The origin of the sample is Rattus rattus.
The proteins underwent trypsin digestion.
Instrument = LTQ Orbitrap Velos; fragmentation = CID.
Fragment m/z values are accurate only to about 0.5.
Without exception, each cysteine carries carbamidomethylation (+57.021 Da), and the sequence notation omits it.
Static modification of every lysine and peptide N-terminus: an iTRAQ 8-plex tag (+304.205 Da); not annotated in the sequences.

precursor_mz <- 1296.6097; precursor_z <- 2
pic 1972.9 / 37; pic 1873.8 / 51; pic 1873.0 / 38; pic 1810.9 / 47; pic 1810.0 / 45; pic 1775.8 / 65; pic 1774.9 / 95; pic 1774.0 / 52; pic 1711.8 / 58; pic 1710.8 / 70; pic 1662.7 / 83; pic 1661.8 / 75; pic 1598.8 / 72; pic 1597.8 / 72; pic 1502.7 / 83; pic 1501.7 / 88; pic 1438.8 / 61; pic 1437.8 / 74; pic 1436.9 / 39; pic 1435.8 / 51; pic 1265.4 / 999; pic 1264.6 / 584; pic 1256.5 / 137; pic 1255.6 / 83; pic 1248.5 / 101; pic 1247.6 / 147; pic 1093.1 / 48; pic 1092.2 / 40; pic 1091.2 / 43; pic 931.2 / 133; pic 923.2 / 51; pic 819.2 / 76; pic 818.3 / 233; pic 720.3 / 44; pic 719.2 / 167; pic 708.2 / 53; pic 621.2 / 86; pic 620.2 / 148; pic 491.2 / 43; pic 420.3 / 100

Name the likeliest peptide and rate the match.
DAEVVLCGGTESM(ox)SQSPYSVR (prob. 0.99)

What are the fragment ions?
420.3 b1
491.2 b2
620.2 b3
708.2 y6
719.2 b4
720.3 b4 13C
818.3 b5
923.2 y8
931.2 b6
1435.8 b11
1436.9 b11 13C
1501.7 y14
1502.7 y14 13C
1661.8 y15
1662.7 y15 13C
1774.9 y16
1775.8 y16 13C
1873.8 y17
1972.9 y18

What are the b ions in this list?
b1, b2, b3, b4, b5, b6 and b11.

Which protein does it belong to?
3-ketoacyl-CoA thiolase, mitochondrial (Acaa2, P13437, Rattus norvegicus), residues 110 to 130.